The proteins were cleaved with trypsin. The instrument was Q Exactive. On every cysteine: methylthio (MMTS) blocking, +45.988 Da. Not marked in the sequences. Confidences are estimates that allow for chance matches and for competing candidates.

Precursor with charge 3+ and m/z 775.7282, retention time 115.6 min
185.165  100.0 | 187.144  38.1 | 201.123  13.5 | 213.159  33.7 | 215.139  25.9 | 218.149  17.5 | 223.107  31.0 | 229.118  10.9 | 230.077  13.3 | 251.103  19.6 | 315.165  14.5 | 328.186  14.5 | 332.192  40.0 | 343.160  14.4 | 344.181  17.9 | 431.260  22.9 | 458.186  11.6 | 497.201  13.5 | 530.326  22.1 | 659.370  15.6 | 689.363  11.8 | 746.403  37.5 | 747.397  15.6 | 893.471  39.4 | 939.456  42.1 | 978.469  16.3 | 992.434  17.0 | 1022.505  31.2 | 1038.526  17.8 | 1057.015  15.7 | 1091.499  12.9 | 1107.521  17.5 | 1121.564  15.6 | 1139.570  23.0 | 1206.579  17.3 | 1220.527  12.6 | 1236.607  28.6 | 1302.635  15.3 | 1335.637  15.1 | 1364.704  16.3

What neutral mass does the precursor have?
The calculation (m/z − 1.00728) × 3 returns 2324.163 Da.

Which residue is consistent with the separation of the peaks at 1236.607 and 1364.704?
Gap of 128.097 observed, consistent with residue mass 128.095 for lysine (K).

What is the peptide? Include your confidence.
IVDNLDYQKDVEFSEVVNAK, confident, 99%

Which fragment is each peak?
a2: 185.165
y2-NH3: 201.123
b2: 213.159
y2: 218.149
internal LD: 229.118
internal DN: 230.077
y3-NH3: 315.165
b3: 328.186
y3: 332.192
internal DNL: 343.160
y4: 431.260
internal DNLD: 458.186
y5: 530.326
y6: 659.370
y7: 746.403
y8: 893.471
y9: 1022.505
y18++: 1057.015
y11: 1236.607
y12: 1364.704

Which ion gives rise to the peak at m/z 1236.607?
The m/z 1236.607 peak is y11, meaning the last 11 residues (DVEFSEVVNAK), charge 1+.

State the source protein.
CCR4-associated factor 16 (CAF16, P43569), residues 227 to 246.